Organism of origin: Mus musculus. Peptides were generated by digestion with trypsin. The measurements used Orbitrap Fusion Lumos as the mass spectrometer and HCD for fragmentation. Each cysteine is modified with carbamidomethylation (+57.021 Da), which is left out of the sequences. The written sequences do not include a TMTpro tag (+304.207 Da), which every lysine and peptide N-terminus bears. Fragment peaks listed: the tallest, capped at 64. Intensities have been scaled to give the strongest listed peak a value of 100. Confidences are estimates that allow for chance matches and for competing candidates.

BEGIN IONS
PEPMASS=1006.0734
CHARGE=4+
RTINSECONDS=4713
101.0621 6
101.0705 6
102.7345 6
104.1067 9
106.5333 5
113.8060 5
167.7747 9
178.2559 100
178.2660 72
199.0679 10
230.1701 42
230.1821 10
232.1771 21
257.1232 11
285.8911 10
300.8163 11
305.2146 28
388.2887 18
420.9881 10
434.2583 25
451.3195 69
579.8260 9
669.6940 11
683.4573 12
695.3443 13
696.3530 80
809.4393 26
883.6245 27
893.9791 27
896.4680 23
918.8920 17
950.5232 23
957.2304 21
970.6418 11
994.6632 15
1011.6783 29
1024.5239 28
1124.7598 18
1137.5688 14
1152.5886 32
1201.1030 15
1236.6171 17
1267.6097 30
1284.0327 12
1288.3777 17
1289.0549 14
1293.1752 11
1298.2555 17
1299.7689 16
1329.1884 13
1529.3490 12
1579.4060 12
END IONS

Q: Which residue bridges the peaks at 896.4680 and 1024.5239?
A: The residue matching the gap of 128.0559 is glutamine (Q), residue mass 128.0586.

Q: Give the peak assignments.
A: {"y1": 451.3195, "y2": 883.6245, "y3": 1011.6783, "y4": 1124.7598, "y6²⁺": 683.4573, "y16³⁺": 918.8920, "y17³⁺": 957.2304, "b1": 434.2583, "b3": 696.3530, "b4": 809.4393, "b5": 896.4680, "b6": 1024.5239, "b7": 1152.5886, "b8": 1267.6097, "b10²⁺": 893.9791, "b11²⁺": 950.5232, "b15²⁺": 1201.1030, "b16²⁺": 1236.6171, "b17²⁺": 1293.1752, "y3-NH3": 994.6632, "int. QQ": 257.1232, "immonium Q": 101.0705, "tag ion": 305.2146}

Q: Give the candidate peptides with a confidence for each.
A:
1) EFDISQQN(+0.98)SKIEDEQALALQLQKK	90%